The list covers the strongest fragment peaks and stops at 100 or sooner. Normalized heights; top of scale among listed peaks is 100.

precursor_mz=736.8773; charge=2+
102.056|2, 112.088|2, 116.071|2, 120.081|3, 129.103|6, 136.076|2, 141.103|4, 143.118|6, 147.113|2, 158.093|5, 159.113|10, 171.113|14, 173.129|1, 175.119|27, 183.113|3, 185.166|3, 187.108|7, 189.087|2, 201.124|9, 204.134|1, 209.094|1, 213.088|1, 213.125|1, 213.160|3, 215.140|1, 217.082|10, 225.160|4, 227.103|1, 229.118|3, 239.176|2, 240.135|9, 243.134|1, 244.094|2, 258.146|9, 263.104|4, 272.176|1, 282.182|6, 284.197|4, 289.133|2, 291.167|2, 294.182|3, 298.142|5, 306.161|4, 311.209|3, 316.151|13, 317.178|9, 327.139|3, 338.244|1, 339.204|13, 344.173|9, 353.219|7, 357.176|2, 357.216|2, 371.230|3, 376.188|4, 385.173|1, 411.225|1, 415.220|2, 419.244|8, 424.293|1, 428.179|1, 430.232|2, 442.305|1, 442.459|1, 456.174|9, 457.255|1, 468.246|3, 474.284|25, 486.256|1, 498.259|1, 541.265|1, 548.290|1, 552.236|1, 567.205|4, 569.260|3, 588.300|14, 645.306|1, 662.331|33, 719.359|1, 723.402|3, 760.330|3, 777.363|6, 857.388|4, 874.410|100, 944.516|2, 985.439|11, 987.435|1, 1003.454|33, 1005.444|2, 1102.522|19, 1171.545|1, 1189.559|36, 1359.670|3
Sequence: LGLSVEPDNEIMR, probability 0.99
Chemical formula: C62H105N17O22S; Calculated mass: 1471.7341 Da; Cleavages seen: 12 of 12; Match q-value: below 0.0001; Protein: Tetratricopeptide repeat protein (FUT82_15070, A0A0B7GWD4); Location: 299-311; Order not fixed by the main ion series: none
Fragment ions: 175.119 = y1+, 306.161 = y2+, 419.244 = y3+, 548.290 = y4+, 662.331 = y5+, 777.363 = y6+, 874.410 = y7+, 1003.454 = y8+, 1102.522 = y9+, 1189.559 = y10+, 1359.670 = y12+, 171.113 = b2+, 284.197 = b3+, 371.230 = b4+, 158.093 = y1-NH3+, 289.133 = y2-NH3+, 645.306 = y5-NH3+, 760.330 = y6-NH3+, 857.388 = y7-NH3+, 985.439 = y8-H2O+, 1171.545 = y10-H2O+, 353.219 = b4-H2O+, 143.118 = a2+, 159.113 = int SV-CO, 173.129 = int LS-CO, 183.113 = int LS-H2O, 187.108 = int SV, 201.124 = int LS, 209.094 = int EP-H2O, 213.088 = int PD, 215.140 = int EI-CO, 227.103 = int EP, 229.118 = int VE, 240.135 = int GLS-H2O, 243.134 = int EI, 244.094 = int NE, 258.146 = int GLS, 357.176 = int NEI, 357.216 = int GLSV, 456.174 = int EPDN, 569.260 = int PDNEI, 102.056 = imm E, 112.088 = imm R-NH3
Likely interfering peptide: SEVVISLGVPEASGK/2 at m/z 736.41, with 147.113 = y1+, 204.134 = y2+, 217.082 = b2+, 291.167 = y3+, 316.151 = b3+, 415.220 = b4+, 588.300 = y6+

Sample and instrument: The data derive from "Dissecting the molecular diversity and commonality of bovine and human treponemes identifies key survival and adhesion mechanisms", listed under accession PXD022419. Sample conditions: material: cell pellet. Proteolysis was carried out with trypsin. These spectra were measured on Q Exactive.